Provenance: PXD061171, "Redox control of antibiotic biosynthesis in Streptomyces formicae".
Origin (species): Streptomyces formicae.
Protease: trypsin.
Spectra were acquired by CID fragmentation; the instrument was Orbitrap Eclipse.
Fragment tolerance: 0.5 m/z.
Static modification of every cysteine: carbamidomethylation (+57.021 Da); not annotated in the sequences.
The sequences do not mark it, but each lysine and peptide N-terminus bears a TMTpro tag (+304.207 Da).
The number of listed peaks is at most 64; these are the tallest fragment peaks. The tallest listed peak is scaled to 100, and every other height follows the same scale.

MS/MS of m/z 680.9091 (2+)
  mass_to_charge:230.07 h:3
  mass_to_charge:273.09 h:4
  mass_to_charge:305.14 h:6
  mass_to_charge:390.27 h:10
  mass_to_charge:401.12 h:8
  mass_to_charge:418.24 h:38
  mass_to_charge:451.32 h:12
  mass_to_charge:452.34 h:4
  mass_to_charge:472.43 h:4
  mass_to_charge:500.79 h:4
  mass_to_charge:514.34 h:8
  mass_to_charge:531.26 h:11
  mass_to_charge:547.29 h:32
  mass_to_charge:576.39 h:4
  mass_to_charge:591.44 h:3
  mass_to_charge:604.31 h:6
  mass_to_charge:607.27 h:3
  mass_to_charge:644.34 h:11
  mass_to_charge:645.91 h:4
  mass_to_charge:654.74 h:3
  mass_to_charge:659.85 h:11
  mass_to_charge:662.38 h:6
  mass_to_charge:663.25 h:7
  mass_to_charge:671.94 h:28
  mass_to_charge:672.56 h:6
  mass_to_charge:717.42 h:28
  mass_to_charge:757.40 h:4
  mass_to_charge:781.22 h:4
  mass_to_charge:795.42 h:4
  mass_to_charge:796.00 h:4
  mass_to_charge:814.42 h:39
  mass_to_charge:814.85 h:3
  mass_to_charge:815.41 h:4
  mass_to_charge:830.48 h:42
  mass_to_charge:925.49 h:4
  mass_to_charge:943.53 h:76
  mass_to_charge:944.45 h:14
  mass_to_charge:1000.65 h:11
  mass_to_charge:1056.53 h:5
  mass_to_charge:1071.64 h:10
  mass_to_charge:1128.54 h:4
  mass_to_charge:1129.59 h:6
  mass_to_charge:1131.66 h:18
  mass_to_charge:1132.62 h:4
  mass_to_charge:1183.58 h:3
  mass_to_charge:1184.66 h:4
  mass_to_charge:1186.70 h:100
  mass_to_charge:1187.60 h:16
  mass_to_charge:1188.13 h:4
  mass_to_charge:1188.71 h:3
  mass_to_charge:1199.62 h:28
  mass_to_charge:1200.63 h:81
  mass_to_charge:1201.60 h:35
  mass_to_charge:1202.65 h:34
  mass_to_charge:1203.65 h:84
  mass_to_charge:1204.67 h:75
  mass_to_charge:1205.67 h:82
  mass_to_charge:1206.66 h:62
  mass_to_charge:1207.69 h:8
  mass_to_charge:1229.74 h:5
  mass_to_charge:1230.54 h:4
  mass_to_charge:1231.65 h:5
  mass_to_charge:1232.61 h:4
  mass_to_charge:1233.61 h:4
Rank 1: LEGLILGADR
Conf.: 0.99
PTMs: only the fixed ones
Calculated monoisotopic mass: 1359.8047 Da
Error: -0.7 ppm
Explained intensity: 42%
Protein: Putative adenylate cyclase (KY5_5064, A0A291QEP8)
Location: 37-46
Species: Streptomyces formicae
Precursor neutral mass: 1359.804 Da
Identified fragments:
531.26  y5
644.34  y6
757.40  y7
814.42  y8
943.53  y9
547.29  b2
604.31  b3
717.42  b4
830.48  b5
1000.65  b7
1071.64  b8
1186.70  b9
273.09  y2-17
401.12  y4-17
390.27  a1
576.39  a3
418.24  b1 or y4
671.94  precursor-18^2
944.45  y9+i
1187.60  b9+i